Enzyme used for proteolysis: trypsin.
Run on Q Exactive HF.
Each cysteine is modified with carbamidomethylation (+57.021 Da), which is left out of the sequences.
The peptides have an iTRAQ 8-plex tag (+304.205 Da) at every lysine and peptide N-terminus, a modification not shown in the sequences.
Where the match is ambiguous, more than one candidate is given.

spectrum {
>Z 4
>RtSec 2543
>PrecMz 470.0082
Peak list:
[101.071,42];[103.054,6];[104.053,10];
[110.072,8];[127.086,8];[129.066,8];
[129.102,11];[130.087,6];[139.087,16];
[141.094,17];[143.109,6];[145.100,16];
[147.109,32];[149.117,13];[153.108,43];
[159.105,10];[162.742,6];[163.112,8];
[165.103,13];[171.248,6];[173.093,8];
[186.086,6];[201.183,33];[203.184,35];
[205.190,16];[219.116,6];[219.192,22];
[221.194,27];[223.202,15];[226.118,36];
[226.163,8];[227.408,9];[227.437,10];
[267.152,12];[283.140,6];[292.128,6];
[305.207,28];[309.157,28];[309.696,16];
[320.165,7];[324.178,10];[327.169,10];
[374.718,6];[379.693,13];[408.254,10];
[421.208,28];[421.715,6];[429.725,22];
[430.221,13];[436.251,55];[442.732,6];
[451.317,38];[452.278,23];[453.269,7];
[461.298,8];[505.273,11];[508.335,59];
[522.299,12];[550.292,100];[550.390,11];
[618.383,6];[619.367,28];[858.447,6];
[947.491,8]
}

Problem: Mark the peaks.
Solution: 101.071 = imm. Q | 104.053 = imm. M | 226.163 = y_1++ | 408.254 = a_1+ | 436.251 = b_1+ | 451.317 = y_1+ | 508.335 = y_2+ | 522.299 = a_2+ | 550.292 = b_2+ | 618.383 = y_3-H2O+ | 619.367 = y_3-NH3+ | 858.447 = b_5-H2O+ | 947.491 = b_6+

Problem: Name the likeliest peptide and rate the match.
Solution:
* MNPQTAFFQGK, probability 99%

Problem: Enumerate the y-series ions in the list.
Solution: y1 and y2.

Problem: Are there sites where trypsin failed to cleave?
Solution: No missed sites.

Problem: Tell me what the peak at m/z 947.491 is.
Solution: m/z 947.491 is b_6+: the first 6 residues (MNPQTA), charge 1+.